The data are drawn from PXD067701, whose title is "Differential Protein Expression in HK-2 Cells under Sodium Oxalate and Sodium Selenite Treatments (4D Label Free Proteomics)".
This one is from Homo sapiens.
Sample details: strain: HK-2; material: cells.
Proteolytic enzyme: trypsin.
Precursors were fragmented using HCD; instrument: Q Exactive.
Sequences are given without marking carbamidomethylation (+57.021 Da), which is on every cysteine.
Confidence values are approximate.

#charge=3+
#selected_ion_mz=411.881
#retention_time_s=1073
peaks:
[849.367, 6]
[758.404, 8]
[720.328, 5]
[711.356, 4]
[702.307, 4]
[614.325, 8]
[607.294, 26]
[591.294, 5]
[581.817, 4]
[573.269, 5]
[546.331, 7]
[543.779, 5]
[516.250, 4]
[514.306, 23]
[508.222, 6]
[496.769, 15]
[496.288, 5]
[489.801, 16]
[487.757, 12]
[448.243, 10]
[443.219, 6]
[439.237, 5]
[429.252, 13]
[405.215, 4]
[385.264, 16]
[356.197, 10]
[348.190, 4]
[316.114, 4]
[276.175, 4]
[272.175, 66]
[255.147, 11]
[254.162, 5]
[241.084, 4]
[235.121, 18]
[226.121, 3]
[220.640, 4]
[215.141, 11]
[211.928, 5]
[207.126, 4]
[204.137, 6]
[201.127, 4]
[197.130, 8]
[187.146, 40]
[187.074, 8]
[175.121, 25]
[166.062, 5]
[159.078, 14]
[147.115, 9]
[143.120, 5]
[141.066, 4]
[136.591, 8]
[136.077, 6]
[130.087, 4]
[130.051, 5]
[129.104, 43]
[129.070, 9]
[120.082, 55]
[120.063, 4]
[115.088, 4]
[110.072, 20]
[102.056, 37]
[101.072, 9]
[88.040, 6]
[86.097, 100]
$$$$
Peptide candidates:
* FKEEGEEIPR [99%]
Modifications: none | Calculated monoisotopic mass: 1232.6037 Da | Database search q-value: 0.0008 | Taxon: Homo sapiens | Termini: one end was not made by the enzyme | Residues whose order the peaks leave open: E4-G5
Peak annotations: 175.121 -> y(1)+; 272.175 -> y(2)+; 136.591 -> y(2)++; 385.264 -> y(3)+; 514.306 -> y(4)+; 543.779 -> y(9)++; 276.175 -> b(2)+; 405.215 -> b(3)+; 591.294 -> b(5)+; 720.328 -> b(6)+; 849.367 -> b(7)+; 254.162 -> y(2)-H2O+; 255.147 -> y(2)-NH3+; 496.288 -> y(4)-H2O+; 516.250 -> b(4)-H2O+; 573.269 -> b(5)-H2O+; 702.307 -> b(6)-H2O+; 159.078 -> internal EG-CO; 187.074 -> internal EG; 86.097 -> imm L/I; 102.056 -> imm E; 120.082 -> imm F